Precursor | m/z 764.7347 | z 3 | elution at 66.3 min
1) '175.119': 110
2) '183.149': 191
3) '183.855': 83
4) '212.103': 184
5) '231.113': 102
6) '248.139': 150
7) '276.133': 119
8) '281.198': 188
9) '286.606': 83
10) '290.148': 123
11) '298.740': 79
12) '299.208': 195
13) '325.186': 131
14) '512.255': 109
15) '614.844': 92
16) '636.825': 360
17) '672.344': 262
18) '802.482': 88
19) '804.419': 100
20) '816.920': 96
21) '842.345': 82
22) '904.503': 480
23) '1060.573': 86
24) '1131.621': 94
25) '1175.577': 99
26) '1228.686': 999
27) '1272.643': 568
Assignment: QFVATLAAFAPDEESKAEIVR, fairly high
Modifications: none
Elemental formula: C103H162N26O33
Theoretical neutral mass: 2291.1798 Da
Precursor error: +1.1 ppm
Explained intensity: 39%
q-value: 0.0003
Measured neutral mass: 2291.182 Da
Annotated peaks: 175.119 (y1), 248.139 (a2), 276.133 (b2), 290.148 (int AAF), 636.825 (y11^2), 672.344 (y12^2), 802.482 (y7), 816.920 (y15^2), 1060.573 (y9), 1175.577 (y10), 1272.643 (y11)

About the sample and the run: Sample organism: Aspergillus brasiliensis CBS 101740. The sample: strain: CBS 101740; material: conidia; treatment: untreated control; dose: 0 J/cm2. Digest: trypsin. Recorded on Q Exactive HF.